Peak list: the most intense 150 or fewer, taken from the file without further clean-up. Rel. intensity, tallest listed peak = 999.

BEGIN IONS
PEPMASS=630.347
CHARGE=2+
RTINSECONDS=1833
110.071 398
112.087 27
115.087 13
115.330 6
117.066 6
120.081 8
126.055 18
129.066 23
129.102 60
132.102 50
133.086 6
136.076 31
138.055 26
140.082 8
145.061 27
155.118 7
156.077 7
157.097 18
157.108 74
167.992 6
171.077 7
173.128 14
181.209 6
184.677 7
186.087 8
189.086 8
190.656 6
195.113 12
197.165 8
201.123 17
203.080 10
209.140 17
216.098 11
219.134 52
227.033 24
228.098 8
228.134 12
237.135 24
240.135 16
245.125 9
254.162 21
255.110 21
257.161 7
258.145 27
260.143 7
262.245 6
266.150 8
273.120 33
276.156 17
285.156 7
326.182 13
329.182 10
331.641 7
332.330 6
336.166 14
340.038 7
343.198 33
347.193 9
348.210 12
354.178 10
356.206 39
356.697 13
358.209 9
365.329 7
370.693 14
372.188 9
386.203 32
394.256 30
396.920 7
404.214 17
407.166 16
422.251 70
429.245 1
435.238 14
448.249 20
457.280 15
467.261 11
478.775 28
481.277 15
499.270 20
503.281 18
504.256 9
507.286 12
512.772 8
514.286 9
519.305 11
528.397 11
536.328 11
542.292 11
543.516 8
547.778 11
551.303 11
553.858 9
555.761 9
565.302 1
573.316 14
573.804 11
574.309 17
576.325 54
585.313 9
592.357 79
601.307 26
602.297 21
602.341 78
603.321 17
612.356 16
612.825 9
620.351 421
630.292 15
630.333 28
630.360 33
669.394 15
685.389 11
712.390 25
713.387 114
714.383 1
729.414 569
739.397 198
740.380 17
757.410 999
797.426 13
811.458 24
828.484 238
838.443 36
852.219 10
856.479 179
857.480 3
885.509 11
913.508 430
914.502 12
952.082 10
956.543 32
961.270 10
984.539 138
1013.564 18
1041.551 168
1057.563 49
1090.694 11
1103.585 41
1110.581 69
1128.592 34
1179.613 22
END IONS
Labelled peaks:
132.102,y1+ +L
219.134,y2+ +S
276.156,y3+ +G
347.193,y4+ +A
404.214,y5+ +G
503.281,y6+ +V
838.443,y9+ +PTH
1103.585,y12+ +PPA
254.162,b2+ +RP
422.251,b4+ +PA
519.305,b5+ +P
620.351,b6+ +T
757.410,b7+ +H
856.479,b8+ +V
913.508,b9+ +G
984.539,b10+ +A
1041.551,b11+ +G
1128.592,b12+ +S
201.123,y2-H2O+
258.145,y3-H2O+
329.182,y4-H2O+
386.203,y5-H2O+
237.135,b2-NH3+
602.341,b6-H2O+
603.321,b6-NH3+
739.397,b7-H2O+
740.380,b7-NH3+
370.693,b7-NH3++
448.249,b9-H2O++
512.772,b11-NH3++
1110.581,b12-H2O+
394.256,a4+
592.357,a6+
729.414,a7+
828.484,a8+
885.509,a9+
956.543,a10+
1013.564,a11+
117.066,internal GS-CO
129.066,internal GA
129.102,internal VG-CO
145.061,internal GS
157.097,internal VG
186.087,internal GAG
195.113,internal PP
216.098,internal AGS
228.134,internal VGA
266.150,internal PPA
273.120,internal GAGS
285.156,internal VGAG
336.166,internal PTH
435.238,internal PTHV
504.256,internal PAPTH
601.307,internal PPAPTH
110.071,H immonium
112.087,R-NH3 immonium
857.480,b8+ 13C
Ranked matches:
1. RPPAPTHVGAGSL	firm
Formula: C55H90N18O16
Matched intensity: 79%
Bond coverage: 11 of 12
From protein: Protein transport protein Sec16A (SEC16A, O15027)
Location: 411-423

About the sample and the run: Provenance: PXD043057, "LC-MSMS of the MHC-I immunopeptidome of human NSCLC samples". The material is from Homo sapiens. Conditions of this sample: material: lung tumor tissue; clinical group: non-small cell lung carcinoma; extract: MHC class I immunoprecipitation (W6/32), eluted peptides. There was no protease digestion in this experiment. Acquired on orbitrap.